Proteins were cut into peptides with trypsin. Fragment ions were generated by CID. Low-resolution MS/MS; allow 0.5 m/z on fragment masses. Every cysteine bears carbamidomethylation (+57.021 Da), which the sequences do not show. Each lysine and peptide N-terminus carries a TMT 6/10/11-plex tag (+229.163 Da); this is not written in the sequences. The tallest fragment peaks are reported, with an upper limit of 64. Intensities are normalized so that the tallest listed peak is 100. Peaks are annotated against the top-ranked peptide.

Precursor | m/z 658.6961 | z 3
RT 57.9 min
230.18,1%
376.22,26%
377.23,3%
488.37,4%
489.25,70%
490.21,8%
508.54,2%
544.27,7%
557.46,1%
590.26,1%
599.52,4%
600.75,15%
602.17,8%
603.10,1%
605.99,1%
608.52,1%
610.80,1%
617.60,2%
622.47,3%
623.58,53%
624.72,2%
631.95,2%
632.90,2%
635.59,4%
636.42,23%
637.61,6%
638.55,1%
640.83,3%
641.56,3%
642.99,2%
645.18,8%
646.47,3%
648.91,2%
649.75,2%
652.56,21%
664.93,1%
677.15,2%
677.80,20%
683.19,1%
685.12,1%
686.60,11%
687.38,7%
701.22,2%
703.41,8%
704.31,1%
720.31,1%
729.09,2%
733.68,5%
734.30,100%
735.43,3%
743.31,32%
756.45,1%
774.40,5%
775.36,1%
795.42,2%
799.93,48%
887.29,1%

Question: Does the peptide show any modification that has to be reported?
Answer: No, none.

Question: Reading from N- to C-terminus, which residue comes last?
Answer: Lysine, i.e. K.

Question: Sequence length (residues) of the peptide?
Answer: Its length is 14 residues.

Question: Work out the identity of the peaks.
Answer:
376.22: y(1)
377.23: y(1) isotope
489.25: y(2)
490.21: y(2) isotope
544.27: b(8)++
600.75: b(9)++
602.17: y(3)
603.10: y(3) isotope
636.42: b(10)++
677.80: b(11)-H2O++
686.60: b(11)++
703.41: y(4)
704.31: y(4) isotope
734.30: b(12)-H2O++
743.31: b(12)++
774.40: y(5)
775.36: y(5) isotope
799.93: b(13)++

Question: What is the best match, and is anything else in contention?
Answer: TDHSCDAAIATILK
P(correct): 0.99

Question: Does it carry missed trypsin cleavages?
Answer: None were missed.

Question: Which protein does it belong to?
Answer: NAC-alpha domain-containing protein 1 (Nacad, Q5SWP3), residues 90 to 103.

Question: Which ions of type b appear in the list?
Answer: b8, b9, b10, b11, b12 and b13.

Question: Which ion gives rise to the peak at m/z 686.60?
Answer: The signal at m/z 686.60 is annotated b(11)++: the first 11 residues (TDHSCDAAIAT), charge 2+.